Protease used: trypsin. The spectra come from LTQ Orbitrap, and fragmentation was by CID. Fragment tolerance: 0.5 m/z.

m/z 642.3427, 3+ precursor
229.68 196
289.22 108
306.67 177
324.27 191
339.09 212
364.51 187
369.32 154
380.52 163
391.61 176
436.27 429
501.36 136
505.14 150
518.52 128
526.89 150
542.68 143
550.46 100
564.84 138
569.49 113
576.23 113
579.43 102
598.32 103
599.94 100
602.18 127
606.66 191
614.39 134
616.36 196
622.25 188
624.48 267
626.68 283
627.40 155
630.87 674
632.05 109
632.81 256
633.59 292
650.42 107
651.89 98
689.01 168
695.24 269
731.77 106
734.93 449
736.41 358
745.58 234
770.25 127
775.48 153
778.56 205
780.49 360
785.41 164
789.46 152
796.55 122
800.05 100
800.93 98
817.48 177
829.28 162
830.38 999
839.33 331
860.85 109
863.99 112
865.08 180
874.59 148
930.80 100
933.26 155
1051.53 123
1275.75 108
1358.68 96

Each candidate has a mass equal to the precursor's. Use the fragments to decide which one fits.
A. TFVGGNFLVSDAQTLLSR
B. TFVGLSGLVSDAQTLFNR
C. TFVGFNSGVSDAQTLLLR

B

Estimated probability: 99%
Peak assignments:
289.22: y2
436.27: y3
576.23: y10(2+)
632.81: y11(2+)
650.42: y5
689.01: b14(2+)
736.41: b15-H2O(2+)
745.58: b15(2+)
775.48: b8
778.56: y6
780.49: y15-H2O(2+)
789.46: y15(2+)
839.33: y16(2+)
874.59: b9
1051.53: y9
1275.75: b13
1358.68: b14-H2O